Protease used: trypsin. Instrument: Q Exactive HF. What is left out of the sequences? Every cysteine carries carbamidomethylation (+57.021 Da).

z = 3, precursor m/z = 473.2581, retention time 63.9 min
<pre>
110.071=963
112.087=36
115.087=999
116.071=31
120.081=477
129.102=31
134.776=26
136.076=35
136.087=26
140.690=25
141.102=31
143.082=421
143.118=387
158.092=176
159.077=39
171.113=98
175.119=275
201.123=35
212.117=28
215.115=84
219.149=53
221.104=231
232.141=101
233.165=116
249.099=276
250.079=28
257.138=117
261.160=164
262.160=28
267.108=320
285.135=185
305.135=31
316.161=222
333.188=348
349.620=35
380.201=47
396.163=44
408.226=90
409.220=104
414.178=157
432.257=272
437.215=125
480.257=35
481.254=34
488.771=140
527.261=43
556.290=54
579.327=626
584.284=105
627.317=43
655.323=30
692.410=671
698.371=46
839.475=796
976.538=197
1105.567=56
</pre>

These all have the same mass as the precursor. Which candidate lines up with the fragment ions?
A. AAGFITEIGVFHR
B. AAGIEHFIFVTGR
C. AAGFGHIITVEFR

(B)

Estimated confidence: 0.99
Fragment assignments:
110.071: H immonium
112.087: R-NH3 immonium
115.087: a2
120.081: F immonium
143.082: b2
143.118: internal GI-CO
158.092: y1-NH3
159.077: internal TG
171.113: internal GI
175.119: y1
201.123: internal VT
215.115: y2-NH3
232.141: y2
233.165: internal FI-CO
249.099: internal EH-H2O
257.138: internal HF-CO
261.160: internal FI
267.108: internal EH
285.135: internal HF
316.161: y3-NH3
333.188: y3
408.226: internal FIF
414.178: internal EHF
432.257: y4
437.215: internal GIEH
480.257: y8-NH3²⁺
488.771: y8²⁺
527.261: internal IEHF
579.327: y5
692.410: y6
839.475: y7
976.538: y8